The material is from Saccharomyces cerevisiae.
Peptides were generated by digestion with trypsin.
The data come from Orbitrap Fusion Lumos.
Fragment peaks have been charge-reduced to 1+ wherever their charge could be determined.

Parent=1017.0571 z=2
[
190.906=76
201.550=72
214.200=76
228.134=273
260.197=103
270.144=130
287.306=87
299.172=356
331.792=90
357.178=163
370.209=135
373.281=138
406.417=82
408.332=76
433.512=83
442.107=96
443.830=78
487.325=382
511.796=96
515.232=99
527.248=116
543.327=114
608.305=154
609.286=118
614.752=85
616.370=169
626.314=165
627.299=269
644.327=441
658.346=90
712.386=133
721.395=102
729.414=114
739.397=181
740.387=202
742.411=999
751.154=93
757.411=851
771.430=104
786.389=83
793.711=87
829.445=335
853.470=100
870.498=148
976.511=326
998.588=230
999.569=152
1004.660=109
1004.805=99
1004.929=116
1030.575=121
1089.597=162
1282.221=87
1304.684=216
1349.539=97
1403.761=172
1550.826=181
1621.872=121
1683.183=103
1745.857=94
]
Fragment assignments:
y7	742.411
y8 +S	829.445
y9 +F	976.511
y10 +I	1089.597
y12 +NT	1304.684
y13 +V	1403.761
y14 +F	1550.826
y15 +A	1621.872
b2 +LN	228.134
b3 +A	299.172
y12-NH3++	644.327
internal-NAIA	370.209
First choice: LNAIAFVNTIFSPPQVSSK (0.99)
Modifications: none
Theoretical neutral mass: 2032.0993 Da
Error: +0.2 ppm
Share of listed intensity explained: 36%
Observed mass: 2032.100 Da